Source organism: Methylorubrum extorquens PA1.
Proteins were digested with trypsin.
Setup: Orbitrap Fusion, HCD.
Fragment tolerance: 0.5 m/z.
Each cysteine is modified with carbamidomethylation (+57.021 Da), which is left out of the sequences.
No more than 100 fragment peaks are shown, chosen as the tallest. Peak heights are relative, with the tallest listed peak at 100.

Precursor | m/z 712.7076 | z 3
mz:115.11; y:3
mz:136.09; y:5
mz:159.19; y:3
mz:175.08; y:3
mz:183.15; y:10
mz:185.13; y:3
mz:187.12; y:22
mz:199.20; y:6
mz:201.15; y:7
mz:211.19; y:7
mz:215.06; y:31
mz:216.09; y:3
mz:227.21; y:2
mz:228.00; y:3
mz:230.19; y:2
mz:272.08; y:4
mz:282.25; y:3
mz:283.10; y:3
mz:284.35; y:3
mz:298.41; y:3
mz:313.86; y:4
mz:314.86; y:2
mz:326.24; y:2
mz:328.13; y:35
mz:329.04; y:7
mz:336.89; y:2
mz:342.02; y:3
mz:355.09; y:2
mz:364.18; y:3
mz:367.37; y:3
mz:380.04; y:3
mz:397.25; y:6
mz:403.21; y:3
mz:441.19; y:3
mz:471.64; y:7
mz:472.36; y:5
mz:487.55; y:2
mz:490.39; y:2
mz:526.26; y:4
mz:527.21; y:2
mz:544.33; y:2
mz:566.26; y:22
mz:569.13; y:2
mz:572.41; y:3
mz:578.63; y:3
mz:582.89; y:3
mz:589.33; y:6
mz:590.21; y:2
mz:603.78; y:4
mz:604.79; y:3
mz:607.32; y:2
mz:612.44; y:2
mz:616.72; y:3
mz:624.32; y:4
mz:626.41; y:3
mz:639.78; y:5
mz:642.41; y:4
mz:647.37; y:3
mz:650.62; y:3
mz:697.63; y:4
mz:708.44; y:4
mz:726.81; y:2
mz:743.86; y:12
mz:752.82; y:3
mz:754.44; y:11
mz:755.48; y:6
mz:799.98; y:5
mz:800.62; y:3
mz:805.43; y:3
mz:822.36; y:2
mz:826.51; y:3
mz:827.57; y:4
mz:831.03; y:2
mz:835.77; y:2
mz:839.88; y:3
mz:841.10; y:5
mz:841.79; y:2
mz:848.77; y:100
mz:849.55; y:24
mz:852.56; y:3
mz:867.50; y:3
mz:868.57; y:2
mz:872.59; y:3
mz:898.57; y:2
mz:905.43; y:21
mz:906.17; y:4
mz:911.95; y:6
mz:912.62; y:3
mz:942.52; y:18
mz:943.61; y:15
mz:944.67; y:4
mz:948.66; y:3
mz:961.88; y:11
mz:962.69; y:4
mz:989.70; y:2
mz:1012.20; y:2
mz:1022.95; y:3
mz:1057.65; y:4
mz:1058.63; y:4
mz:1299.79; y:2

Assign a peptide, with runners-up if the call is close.
DVILPLADELDPQKGEMPR
Confidence in the match: 99%

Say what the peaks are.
[(175.08, "y1"), (272.08, "y2"), (403.21, "y3"), (942.52, "y8"), (1057.65, "y9"), (848.77, "y15++"), (566.26, "y15+++"), (905.43, "y16++"), (961.88, "y17++"), (215.06, "b2"), (328.13, "b3"), (441.19, "b4"), (187.12, "a2")]

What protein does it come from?
Acyl-CoA dehydrogenase (BK022_22685, A0A1S1P1A2), residues 36 to 54 (shared; other genes: 2).